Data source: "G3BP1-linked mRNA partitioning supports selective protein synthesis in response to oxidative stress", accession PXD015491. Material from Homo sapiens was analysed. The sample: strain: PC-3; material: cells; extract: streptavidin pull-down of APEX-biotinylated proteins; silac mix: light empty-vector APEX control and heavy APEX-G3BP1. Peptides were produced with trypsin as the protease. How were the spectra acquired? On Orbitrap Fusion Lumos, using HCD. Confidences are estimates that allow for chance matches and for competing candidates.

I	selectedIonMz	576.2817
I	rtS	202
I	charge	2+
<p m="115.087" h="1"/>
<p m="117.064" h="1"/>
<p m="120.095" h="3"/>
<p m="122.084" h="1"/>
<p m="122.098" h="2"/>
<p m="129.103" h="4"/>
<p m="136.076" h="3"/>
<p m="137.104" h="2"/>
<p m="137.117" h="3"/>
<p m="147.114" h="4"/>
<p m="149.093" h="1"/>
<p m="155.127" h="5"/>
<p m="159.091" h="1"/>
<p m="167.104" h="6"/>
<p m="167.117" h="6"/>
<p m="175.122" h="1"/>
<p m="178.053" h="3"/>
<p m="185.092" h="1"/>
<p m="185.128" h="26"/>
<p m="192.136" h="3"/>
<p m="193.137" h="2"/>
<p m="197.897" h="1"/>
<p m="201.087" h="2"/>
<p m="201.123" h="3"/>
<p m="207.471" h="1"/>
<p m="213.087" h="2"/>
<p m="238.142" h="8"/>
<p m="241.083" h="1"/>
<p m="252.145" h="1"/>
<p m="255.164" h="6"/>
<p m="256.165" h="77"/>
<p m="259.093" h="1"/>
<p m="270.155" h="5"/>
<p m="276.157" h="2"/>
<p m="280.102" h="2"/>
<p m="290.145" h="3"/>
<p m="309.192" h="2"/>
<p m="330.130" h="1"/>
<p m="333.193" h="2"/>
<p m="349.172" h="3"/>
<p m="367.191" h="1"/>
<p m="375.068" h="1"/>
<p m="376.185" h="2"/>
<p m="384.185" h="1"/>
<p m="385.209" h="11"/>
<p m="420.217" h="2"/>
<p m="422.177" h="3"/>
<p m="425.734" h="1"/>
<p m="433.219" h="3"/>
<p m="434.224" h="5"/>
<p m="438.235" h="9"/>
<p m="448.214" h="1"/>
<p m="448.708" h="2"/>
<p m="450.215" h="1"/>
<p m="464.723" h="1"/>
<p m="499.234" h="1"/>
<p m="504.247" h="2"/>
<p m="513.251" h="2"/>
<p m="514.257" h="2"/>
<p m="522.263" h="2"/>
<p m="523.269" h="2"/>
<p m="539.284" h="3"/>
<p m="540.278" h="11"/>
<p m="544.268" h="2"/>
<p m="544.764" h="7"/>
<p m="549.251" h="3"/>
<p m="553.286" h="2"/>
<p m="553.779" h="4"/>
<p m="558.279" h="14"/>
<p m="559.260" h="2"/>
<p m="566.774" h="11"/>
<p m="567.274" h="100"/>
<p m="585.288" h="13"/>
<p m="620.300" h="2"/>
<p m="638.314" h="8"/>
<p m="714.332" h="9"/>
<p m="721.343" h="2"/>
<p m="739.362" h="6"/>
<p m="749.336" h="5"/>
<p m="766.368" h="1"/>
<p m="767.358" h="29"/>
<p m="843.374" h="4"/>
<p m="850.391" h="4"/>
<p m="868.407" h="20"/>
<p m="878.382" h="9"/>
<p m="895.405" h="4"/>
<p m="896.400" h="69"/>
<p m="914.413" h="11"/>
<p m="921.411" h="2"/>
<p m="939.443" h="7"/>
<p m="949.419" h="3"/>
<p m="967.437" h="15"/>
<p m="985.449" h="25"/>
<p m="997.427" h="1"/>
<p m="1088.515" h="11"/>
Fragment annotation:
y1	185.128
y2	256.165
y3	385.209
y5	585.288
y6	714.332
y7	843.374
y8	914.413
y9	985.449
b3	309.192
b4	438.235
b5	567.274
b6	638.314
b7	767.358
b7(2+)	384.185
b8	896.400
b8(2+)	448.708
b9	967.437
y1-H2O	167.117
b6-H2O	620.300
a5	539.284
a7	739.362
a8	868.407
a9	939.443
internal AE	201.087
internal EE-H2O	241.083
internal EE	259.093
internal AEE	330.130
Leading candidate: R[Label:13C(6)15N(4)]AAEEAEEAR[Label:13C(6)15N(4)]
Probability: 99%
Mods: a heavy SILAC label on R1 and a heavy SILAC label on R10 | Molecular formula: C32[13C]12H74N8[15N]8O19 | Calculated mass: 1150.5482 Da | Precursor error: +0.6 ppm | Backbone bonds with an ion: 9 of 9 | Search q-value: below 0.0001 | Protein match: Plectin (PLEC, Q15149) | Location: 2225-2234 | Taxon: Homo sapiens | Observed mass: 1150.549 Da | Order taken from the database: none